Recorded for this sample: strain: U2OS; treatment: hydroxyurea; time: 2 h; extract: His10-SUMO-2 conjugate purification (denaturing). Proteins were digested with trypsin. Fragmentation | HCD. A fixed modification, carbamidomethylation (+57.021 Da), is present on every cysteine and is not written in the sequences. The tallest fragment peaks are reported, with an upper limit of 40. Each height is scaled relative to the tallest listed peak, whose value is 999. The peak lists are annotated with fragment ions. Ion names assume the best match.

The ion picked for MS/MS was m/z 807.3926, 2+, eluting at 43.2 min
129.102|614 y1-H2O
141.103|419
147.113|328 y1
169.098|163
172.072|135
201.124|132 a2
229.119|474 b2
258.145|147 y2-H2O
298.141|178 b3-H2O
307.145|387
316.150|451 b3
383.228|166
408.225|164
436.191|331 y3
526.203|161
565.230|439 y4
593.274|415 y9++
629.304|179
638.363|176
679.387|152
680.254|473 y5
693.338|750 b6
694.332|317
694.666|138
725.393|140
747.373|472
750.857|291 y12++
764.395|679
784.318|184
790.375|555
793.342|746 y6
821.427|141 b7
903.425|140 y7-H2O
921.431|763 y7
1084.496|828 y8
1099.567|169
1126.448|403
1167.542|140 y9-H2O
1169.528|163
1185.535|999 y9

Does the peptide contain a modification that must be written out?
No, none to report.

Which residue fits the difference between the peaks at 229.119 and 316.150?
The gap equals 87.031 and corresponds to serine (S), which has a residue mass of 87.032.

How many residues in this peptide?
13 residues long.

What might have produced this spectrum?
LDSLTYKIDECEK, probability 99%

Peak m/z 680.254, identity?
At m/z 680.254 the ion is y5, which denotes the last 5 residues (DECEK), charge 1+.

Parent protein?
Chloride channel CLIC-like protein 1 (CLCC1, Q96S66), residues 71 to 83.

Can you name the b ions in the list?
b2, b3, b6 and b7.

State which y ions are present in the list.
y1, y3, y4, y5, y6, y7, y8, y9 and y12.